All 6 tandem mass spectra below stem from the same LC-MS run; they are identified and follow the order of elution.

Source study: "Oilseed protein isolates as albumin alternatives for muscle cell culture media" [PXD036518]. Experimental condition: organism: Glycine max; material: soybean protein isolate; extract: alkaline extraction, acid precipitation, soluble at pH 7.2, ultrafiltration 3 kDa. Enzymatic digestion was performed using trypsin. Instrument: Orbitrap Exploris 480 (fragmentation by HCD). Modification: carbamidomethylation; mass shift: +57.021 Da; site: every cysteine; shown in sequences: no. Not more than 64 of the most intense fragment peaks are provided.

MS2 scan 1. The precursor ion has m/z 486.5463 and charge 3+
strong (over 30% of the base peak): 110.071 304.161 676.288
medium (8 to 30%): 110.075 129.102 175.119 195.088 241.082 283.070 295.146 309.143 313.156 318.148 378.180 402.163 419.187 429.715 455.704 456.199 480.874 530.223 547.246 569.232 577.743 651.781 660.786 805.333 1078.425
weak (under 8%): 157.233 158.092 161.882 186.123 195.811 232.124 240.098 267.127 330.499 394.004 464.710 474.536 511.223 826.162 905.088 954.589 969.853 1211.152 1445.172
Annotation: 175.119 = y1 | 304.161 = y2 | 419.187 = y3 | 547.246 = y4 | 676.288 = y5 | 805.333 = y6 | 1078.425 = y9 | 660.786 = y12^2 | 195.088 = b2 | 456.199 = b9^2 | 577.743 = b11^2 | 158.092 = y1-NH3 | 402.163 = y3-NH3 | 530.223 = y4-NH3 | 651.781 = y12-H2O^2 | 318.148 = b7-H2O^2 | 511.223 = b10-H2O^2 | 480.874 = parent-NH3^3 | 186.123 = int GK | 110.071 = imm. H
Sequences that fit:
  HGGKGSEEEQDER (0.99)

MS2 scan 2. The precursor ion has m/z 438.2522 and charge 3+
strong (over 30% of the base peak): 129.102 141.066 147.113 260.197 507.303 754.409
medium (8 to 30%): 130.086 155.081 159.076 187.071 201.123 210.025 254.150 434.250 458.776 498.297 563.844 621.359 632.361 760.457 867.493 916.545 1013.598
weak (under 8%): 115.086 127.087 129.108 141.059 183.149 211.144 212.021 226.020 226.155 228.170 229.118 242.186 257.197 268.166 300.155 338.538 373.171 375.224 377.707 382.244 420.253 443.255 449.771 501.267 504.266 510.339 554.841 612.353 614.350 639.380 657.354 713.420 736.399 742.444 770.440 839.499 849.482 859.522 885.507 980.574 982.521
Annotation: 147.113 = y1 | 260.197 = y2 | 375.224 = y3 | 504.266 = y4 | 632.361 = y5 | 760.457 = y6 | 859.522 = y7 | 916.545 = y8 | 458.776 = y8^2 | 1013.598 = y9 | 507.303 = y9^2 | 338.538 = y9^3 | 563.844 = y10^2 | 621.359 = y11^2 | 187.071 = b2 | 300.155 = b3 | 129.102 = y1-H2O | 130.086 = y1-NH3 | 242.186 = y2-H2O | 614.350 = y5-H2O | 742.444 = y6-H2O | 449.771 = y8-H2O^2 | 498.297 = y9-H2O^2 | 554.841 = y10-H2O^2 | 612.353 = y11-H2O^2 | 159.076 = a2 | 127.087 = int PG-CO | 155.081 = int PG | 183.149 = int LP-CO | 201.123 = int DL-CO | 211.144 = int LP | 228.170 = int VK | 229.118 = int DL | 254.150 = int PGV | 257.197 = int KK | 268.166 = int LPG | 373.171 = int KED | 382.244 = int PGVK | 501.267 = int KKED | 510.339 = int PGVKK | 639.380 = int PGVKKE
Sequences that fit:
  ADLPGVKKEDLK (0.99)

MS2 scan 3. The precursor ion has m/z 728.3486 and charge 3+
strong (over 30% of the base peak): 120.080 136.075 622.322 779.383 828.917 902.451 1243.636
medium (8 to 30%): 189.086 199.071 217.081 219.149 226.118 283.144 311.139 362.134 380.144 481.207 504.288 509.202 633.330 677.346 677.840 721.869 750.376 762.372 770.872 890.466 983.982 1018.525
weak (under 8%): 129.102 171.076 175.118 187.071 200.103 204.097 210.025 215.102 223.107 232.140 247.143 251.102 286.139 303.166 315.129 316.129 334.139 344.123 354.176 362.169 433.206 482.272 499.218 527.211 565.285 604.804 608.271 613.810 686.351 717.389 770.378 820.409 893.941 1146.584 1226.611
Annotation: 175.118 = y1 | 232.140 = y2 | 504.288 = y5 | 633.330 = y6 | 762.372 = y7 | 890.466 = y8 | 1018.525 = y9 | 1146.584 = y10 | 1243.636 = y11 | 622.322 = y11^2 | 686.351 = y12^2 | 721.869 = y13^2 | 779.383 = y14^2 | 828.917 = y15^2 | 902.451 = y16^2 | 983.982 = y17^2 | 217.081 = b2 | 380.144 = b3 | 527.211 = b4 | 565.285 = y10-NH3^2 | 1226.611 = y11-NH3 | 613.810 = y11-NH3^2 | 677.346 = y12-H2O^2 | 677.840 = y12-NH3^2 | 770.378 = y14-H2O^2 | 770.872 = y14-NH3^2 | 820.409 = y15-NH3^2 | 893.941 = y16-NH3^2 | 199.071 = b2-H2O | 362.134 = b3-H2O | 509.202 = b4-H2O | 608.271 = b5-H2O | 189.086 = a2 | 499.218 = a4 | 187.071 = int DA | 200.103 = int AQ | 215.102 = int VD | 219.149 = int FV-CO | 223.107 = int SY-CO | 226.118 = int QP | 247.143 = int FV | 251.102 = int SY | 283.144 = int YF-CO | 286.139 = int VDA | 311.139 = int YF | 315.129 = int DAQ | 354.176 = int QPQ | 362.169 = int FVD | 433.206 = int FVDA | 482.272 = int PQQK | 120.080 = imm. F | 136.075 = imm. Y
Sequences that fit:
  ESYFVDAQPQQKEEGSKGR (0.99)

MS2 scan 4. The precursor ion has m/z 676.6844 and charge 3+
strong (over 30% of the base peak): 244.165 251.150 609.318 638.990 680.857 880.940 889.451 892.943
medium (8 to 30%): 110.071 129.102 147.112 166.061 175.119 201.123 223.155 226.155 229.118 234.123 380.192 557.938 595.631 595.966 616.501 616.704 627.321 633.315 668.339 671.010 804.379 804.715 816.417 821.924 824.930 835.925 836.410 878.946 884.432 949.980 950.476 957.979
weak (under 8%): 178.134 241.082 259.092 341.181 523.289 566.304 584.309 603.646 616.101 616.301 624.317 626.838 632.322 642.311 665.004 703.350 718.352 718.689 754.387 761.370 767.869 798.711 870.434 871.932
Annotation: 147.112 = y1 | 244.165 = y2 | 668.339 = y5 | 824.930 = y14^2 | 889.451 = y15^2 | 957.979 = y16^2 | 638.990 = y16^3 | 251.150 = b2 | 380.192 = b3 | 680.857 = b12^2 | 754.387 = b13^2 | 835.925 = b14^2 | 892.943 = b15^2 | 129.102 = y1-H2O | 226.155 = y2-H2O | 341.181 = y3-NH3 | 816.417 = y14-NH3^2 | 880.940 = y15-NH3^2 | 884.432 = b15-NH3^2 | 223.155 = a2 | 671.010 = parent-NH3^3 | 110.071 = imm. H
Sequences that fit:
  LHENIARPSRADFYNPK (0.99)

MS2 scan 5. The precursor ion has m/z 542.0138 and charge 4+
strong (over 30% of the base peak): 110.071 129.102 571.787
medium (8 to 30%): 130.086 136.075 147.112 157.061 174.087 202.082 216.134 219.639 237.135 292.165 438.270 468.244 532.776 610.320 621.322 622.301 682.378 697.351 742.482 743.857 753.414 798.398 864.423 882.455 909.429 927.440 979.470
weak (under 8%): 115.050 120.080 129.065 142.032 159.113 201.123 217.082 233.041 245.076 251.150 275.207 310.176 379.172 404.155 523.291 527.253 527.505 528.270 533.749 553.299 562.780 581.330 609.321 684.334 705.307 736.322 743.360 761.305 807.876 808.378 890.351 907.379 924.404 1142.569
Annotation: 147.112 = y1 | 275.207 = y2 | 438.270 = y3 | 219.639 = y3^2 | 553.299 = y4 | 610.320 = y5 | 697.351 = y6 | 798.398 = y7 | 927.440 = y8 | 528.270 = y9^2 | 1142.569 = y10 | 571.787 = y10^2 | 621.322 = y11^2 | 743.360 = y13^2 | 807.876 = y14^2 | 864.423 = y15^2 | 622.301 = y16^3 | 202.082 = b2 | 924.404 = b8 | 129.102 = y1-H2O | 130.086 = y1-NH3 | 909.429 = y8-H2O | 562.780 = y10-H2O^2 | 907.379 = b8-NH3 | 174.087 = a2 | 216.134 = int SK | 217.082 = int ED-CO | 237.135 = int VH | 245.076 = int ED | 251.150 = int HL | 292.165 = int YK | 110.071 = imm. H | 136.075 = imm. Y | 743.857 = y13^2 isotope | 808.378 = y14^2 isotope
Sequences that fit:
  NSVHLEDEVSKETSGDYKK (0.99)

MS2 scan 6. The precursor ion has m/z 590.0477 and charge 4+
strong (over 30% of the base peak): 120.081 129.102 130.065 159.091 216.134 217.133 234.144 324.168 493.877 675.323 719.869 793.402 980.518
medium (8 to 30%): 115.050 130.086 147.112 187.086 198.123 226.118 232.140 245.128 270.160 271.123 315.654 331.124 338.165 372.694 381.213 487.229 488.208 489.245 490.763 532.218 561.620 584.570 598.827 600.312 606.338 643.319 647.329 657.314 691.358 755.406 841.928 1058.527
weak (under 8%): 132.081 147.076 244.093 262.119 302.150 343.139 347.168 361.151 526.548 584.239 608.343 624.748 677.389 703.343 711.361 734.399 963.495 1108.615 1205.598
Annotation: 147.112 = y1 | 234.144 = y2 | 381.213 = y3 | 608.343 = y5 | 755.406 = y6 | 980.518 = y8 | 490.763 = y8^2 | 1108.615 = y9 | 691.358 = y12^2 | 719.869 = y13^2 | 793.402 = y14^2 | 841.928 = y15^2 | 561.620 = y15^3 | 216.134 = b2 | 489.245 = b4 | 245.128 = b4^2 | 675.323 = b5 | 338.165 = b5^2 | 129.102 = y1-H2O | 130.086 = y1-NH3 | 963.495 = y8-NH3 | 711.361 = y13-NH3^2 | 198.123 = b2-H2O | 657.314 = b5-H2O | 647.329 = a5 | 115.050 = int GG | 226.118 = int PQ | 244.093 = int GGE | 262.119 = int FN | 302.150 = int PFG | 331.124 = int GGES | 343.139 = int SSW-H2O | 361.151 = int SSW | 487.229 = int PQFN | 600.312 = int PQFNI | 120.081 = imm. F | 159.091 = imm. W
Sequences that fit:
  KSSWWPFGGESKPQFNIFSK (0.99)